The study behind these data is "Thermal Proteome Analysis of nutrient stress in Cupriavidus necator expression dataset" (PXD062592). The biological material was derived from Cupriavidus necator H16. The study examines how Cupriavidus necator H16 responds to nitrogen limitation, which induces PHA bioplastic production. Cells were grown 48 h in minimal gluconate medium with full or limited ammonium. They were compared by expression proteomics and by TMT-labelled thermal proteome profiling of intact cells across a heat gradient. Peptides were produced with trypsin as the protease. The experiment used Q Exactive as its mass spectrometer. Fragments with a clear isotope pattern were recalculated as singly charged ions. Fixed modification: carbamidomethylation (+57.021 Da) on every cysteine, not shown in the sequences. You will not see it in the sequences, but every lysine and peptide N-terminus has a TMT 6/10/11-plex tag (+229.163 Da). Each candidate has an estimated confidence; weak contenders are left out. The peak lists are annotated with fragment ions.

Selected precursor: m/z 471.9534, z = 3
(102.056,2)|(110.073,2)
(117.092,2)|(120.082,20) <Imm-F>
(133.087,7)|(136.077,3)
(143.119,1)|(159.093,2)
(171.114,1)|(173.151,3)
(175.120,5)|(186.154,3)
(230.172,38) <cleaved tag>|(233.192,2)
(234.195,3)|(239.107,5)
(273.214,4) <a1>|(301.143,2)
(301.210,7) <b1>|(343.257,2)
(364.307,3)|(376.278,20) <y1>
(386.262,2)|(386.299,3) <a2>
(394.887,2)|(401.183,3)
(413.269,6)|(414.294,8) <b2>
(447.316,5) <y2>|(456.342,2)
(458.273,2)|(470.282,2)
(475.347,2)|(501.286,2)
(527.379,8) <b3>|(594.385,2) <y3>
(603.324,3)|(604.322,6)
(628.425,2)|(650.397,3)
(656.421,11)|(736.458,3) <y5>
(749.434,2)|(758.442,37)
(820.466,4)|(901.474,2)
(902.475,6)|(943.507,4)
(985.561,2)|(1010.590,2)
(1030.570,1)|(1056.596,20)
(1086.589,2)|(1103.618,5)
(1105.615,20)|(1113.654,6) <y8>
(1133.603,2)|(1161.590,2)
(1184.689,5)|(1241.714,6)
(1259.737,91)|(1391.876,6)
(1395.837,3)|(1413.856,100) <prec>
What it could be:
- ALLEAAFAK + a sodium ion in place of a proton (+21.982 Da) (site open) (favoured)
Observed mass: 1412.838 Da